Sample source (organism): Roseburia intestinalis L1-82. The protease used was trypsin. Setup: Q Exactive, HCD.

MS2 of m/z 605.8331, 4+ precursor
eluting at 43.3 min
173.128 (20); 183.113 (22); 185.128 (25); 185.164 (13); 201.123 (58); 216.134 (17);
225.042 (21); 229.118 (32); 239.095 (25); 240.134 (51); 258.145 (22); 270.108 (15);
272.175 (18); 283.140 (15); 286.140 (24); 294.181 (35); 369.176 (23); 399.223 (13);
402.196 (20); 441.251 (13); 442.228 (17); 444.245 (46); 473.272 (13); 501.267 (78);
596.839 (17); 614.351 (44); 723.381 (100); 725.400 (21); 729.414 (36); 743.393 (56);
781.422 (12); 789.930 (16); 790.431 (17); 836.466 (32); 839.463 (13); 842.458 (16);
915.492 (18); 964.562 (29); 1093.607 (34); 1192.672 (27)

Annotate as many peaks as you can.
internal TV-CO at 173.128 | internal TV-H2O at 183.113 | internal TV at 201.123 | b2 at 216.134 | internal EV at 229.118 | internal EK-H2O at 240.134 | internal EK at 258.145 | internal PNA at 283.140 | internal ADV at 286.140 | y2 at 294.181 | internal ADVI at 399.223 | b4 at 402.196 | y3 at 441.251 | a5 at 473.272 | b5 at 501.267 | y10++ at 596.839 | b6 at 614.351 | y6 at 723.381 | b7 at 743.393 | y14-NH3++ at 781.422 | y14++ at 789.930 | y14++ isotope at 790.431 | y7 at 836.466 | y15++ at 839.463 | b8 at 842.458 | y8 at 964.562 | y9 at 1093.607 | y10 at 1192.672

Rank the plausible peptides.
- SKADVIEVEGTVVEKLPNAFFK [confident, 99%]

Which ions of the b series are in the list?
b2, b4, b5, b6, b7 and b8.

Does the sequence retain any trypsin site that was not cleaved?
Yes, 2; the enzyme did not cut after K2 and K15.